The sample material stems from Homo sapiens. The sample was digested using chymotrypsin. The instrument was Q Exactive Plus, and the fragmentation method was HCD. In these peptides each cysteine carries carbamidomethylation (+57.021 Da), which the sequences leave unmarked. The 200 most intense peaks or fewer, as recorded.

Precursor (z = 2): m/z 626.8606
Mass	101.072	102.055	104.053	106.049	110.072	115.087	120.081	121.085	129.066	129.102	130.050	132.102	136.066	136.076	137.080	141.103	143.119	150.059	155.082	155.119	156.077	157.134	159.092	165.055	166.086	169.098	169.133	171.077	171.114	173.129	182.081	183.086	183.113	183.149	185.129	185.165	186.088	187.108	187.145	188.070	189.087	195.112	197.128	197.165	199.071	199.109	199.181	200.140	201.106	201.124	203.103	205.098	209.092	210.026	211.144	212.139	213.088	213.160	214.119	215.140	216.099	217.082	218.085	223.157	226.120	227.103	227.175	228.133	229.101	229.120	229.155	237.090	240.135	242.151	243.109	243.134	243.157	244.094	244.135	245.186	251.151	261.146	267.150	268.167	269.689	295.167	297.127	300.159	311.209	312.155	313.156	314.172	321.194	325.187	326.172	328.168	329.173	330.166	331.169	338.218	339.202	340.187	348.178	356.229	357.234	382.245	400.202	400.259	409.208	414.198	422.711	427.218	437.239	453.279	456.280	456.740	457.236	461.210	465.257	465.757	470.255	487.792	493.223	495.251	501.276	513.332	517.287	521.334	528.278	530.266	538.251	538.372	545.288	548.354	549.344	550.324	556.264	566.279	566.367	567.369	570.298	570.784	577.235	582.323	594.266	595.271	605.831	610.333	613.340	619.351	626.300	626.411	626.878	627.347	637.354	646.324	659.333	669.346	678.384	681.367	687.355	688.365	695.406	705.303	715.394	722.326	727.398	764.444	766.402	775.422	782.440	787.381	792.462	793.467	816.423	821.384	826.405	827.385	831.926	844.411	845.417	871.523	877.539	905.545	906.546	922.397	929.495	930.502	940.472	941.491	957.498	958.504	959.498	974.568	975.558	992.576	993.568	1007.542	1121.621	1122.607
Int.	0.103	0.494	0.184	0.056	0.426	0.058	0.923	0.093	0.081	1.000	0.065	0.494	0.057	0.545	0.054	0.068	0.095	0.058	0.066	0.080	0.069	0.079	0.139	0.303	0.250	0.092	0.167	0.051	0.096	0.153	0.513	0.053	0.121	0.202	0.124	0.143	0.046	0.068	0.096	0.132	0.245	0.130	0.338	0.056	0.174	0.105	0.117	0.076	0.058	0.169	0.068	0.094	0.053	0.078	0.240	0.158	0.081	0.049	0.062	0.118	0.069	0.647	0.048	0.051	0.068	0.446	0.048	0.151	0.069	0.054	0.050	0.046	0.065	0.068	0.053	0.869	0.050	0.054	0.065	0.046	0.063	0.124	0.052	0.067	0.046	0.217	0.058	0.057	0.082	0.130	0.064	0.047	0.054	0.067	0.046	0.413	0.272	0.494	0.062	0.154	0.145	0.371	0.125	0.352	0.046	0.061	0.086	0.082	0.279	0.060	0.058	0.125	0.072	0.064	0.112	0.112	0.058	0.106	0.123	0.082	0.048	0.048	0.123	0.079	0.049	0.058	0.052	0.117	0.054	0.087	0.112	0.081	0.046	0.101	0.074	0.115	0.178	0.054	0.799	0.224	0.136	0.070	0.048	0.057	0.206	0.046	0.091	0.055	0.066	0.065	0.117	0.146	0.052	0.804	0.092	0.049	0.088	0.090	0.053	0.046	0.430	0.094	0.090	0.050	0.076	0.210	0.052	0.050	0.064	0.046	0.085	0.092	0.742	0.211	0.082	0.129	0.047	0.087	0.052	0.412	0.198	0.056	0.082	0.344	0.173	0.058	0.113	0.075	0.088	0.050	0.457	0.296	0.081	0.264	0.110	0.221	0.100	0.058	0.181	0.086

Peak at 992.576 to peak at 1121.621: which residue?
The difference is 129.045, which corresponds to glutamate (E), residue mass 129.043.

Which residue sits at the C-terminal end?
Residue: leucine or isoleucine (L/I).

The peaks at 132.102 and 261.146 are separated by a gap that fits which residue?
The distance between the peaks is 129.044, which fits the residue mass of glutamate (E), 129.043.

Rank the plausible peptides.
1. KVQPIPELSEL - high, 99%

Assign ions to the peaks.
  101.072 Q immonium
  102.055 E immonium
  132.102 y1
  211.144 b2-NH3
  243.134 y2-H2O
  244.135 y2-H2O 13C
  261.146 y2
  325.187 int. VQP
  330.166 y3-H2O
  331.169 y3-H2O 13C
  338.218 b3-H2O
  339.202 b3-NH3
  340.187 int. IPE
  348.178 y3
  356.229 b3
  357.234 b3 13C
  427.218 int. PELS
  437.239 int. PIPE
  453.279 b4
  487.792 b9-H2O 2+
  538.372 a5
  548.354 b5-H2O
  549.344 b5-NH3
  550.324 int. PIPEL
  556.264 int. PELSE
  566.367 b5
  567.369 b5 13C
  637.354 int. PIPELS
  669.346 y6-H2O
  687.355 y6
  792.462 b7
  793.467 b7 13C
  905.545 b8
  906.546 b8 13C
  974.568 b9-H2O
  975.558 b9-NH3
  992.576 b9
  1007.542 y9-H2O
  1121.621 b10

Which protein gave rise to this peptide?
Unconventional myosin-XVIIIa (MYO18A, Q92614), residues 306 to 316.